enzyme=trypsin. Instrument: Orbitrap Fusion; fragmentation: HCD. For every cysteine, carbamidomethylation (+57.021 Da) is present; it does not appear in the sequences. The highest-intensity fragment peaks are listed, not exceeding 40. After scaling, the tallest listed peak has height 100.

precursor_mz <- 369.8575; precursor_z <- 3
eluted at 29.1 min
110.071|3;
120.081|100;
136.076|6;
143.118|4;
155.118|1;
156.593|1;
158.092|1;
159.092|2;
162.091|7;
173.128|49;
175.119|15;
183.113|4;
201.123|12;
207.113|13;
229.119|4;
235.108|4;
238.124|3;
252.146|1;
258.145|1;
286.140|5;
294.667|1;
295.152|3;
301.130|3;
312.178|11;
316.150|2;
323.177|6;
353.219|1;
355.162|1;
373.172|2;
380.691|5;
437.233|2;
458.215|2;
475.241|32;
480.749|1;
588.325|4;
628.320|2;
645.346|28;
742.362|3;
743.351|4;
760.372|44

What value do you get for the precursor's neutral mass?
Mass (neutral) 1106.551 Da, computed as (m/z − 1.00728) × 3.

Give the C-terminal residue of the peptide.
R, arginine.

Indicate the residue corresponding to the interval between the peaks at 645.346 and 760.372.
They sit 115.026 apart, and that matches aspartate (D) (residue mass 115.027).

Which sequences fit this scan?
1) FSLDGIYHR	almost certain

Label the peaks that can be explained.
imm. H at 110.071, imm. F at 120.081, imm. Y at 136.076, y2++ at 156.593, y1-NH3 at 158.092, internal-SL-CO at 173.128, y1 at 175.119, internal-SL-H2O at 183.113, internal-SL at 201.123, a2 at 207.113, internal-LD at 229.119, b2 at 235.108, y3++ at 238.124, internal-LDG at 286.140, y4++ at 294.667, y2-NH3 at 295.152, internal-YH at 301.130, y2 at 312.178, internal-SLD at 316.150, y5++ at 323.177, internal-SLDG at 373.172, y6++ at 380.691, y7++ at 437.233, y3-NH3 at 458.215, y3 at 475.241, y8++ at 480.749, y4 at 588.325, y5-NH3 at 628.320, y5 at 645.346, y6-H2O at 742.362, y6-NH3 at 743.351, y6 at 760.372